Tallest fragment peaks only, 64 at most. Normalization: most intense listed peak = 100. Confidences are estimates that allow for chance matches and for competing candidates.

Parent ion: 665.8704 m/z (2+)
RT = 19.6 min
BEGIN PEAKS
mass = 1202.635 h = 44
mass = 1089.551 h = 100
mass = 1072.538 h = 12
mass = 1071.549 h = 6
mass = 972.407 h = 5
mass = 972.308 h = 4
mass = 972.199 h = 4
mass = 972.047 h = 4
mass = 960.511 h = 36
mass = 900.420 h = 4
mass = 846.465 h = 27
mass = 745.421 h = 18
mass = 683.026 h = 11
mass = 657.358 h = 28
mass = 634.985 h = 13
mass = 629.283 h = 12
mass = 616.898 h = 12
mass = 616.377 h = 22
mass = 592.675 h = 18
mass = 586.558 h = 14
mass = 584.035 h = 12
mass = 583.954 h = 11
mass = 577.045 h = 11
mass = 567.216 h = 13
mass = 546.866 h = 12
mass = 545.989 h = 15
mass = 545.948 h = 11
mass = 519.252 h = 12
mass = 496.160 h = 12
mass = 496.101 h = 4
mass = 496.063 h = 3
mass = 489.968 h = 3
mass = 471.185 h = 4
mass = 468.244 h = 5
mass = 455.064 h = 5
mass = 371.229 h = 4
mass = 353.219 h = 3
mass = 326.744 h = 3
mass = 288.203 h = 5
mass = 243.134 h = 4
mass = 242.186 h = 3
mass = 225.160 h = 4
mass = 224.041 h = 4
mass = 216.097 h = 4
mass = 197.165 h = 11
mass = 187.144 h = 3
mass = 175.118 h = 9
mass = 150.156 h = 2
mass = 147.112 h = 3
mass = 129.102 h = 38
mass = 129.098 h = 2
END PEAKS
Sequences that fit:
* KIENTETNILR: 99%
Modified residues: none | Monoisotopic mass: 1329.7252 Da | Bond coverage: 8 of 10 | Protein match: Sodium/potassium-transporting ATPase alpha chain (SS50377_16656, V6LS57) | Species: Spironucleus salmonicida | Neutral mass: 1329.726 Da | Order taken from the database: T7-I9
Ions assigned:
y1 175.12
y2 288.20
y5 616.38
y6 745.42
y7 846.47
y8 960.51
y9 1089.55
y10 1202.64
b2 242.19
b3 371.23
y9-H2O 1071.55
b2-NH3 225.16
b3-H2O 353.22
b4-NH3 468.24
parent-NH3^2+ 657.36
internal-NT 216.10
internal-IE 243.13

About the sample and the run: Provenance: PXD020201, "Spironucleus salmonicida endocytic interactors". Sample organism: Spironucleus salmonicida. Native anti-HA co-immunoprecipitation from wild-type and HA-CHC transgenic S. salmonicida trophozoites without cross-linking; SDS-PAGE, Instant blue staining, in-gel trypsin digestion; label-free LC-MS/MS on Orbitrap Fusion Lumos; Scaffold spectral-count filtering. Experimental condition: extract: native anti-HA co-immunoprecipitation eluate. Peptides were produced with trypsin as the protease. Measurements were performed with Orbitrap Fusion Lumos as the instrument.